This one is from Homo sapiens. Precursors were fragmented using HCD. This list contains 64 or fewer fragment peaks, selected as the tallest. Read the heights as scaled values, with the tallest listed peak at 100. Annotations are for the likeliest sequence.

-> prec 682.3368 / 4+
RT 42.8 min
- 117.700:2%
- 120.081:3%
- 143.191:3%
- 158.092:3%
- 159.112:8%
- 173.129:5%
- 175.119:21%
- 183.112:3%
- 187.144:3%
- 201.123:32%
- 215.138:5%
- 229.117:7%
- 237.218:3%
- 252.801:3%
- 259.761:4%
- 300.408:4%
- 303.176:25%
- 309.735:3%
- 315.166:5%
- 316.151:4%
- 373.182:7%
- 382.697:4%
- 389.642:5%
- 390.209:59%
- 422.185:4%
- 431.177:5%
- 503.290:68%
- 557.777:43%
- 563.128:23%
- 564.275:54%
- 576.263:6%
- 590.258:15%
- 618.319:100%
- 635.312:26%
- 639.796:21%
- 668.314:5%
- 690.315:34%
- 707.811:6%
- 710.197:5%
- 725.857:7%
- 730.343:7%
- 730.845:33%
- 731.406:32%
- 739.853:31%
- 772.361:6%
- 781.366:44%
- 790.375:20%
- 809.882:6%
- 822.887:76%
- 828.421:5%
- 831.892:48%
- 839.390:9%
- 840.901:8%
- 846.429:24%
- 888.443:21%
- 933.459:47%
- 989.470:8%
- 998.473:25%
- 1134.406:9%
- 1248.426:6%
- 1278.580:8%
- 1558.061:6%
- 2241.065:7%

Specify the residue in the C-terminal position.
Arginine, written R.

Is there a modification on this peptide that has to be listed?
None to report.

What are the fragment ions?
y1 175.119, y3 303.176, y4 390.209, y5 503.290, y6 618.319, y7 731.406, y8 846.429, y9 933.459, b3 315.166, b10^2+ 590.258, b11 1278.580, b11^2+ 639.796, b12^2+ 690.315, b13^2+ 739.853, b14^2+ 790.375, b15^2+ 840.901, b18^2+ 998.473, y1-NH3 158.092, y4-NH3 373.182, y8-H2O 828.421, b13-H2O^2+ 730.845, b14-H2O^2+ 781.366, b15-H2O^2+ 831.892, b16-H2O^2+ 888.443, b18-H2O^2+ 989.470, a2 159.112, int(TV-CO) 173.129, int(TV-H2O) 183.112, int(TI-CO) 187.144, int(TV) 201.123, int(TI) 215.138, int(DL) 229.117, int(ISD) 316.151, int(SDLD) 431.177

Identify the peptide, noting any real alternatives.
SVQYDHPNHTVTVTTISDLDLSGAR [high]

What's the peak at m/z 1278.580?
mz=1278.580; ion=b11; description=the first 11 residues (SVQYDHPNHTV), charge 1+

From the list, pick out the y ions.
y1, y3, y4, y5, y6, y7, y8 and y9.

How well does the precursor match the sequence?
m/z (calc) = 682.3400; error = -4.6 ppm.

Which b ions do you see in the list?
b3, b10, b11, b12, b13, b14, b15 and b18.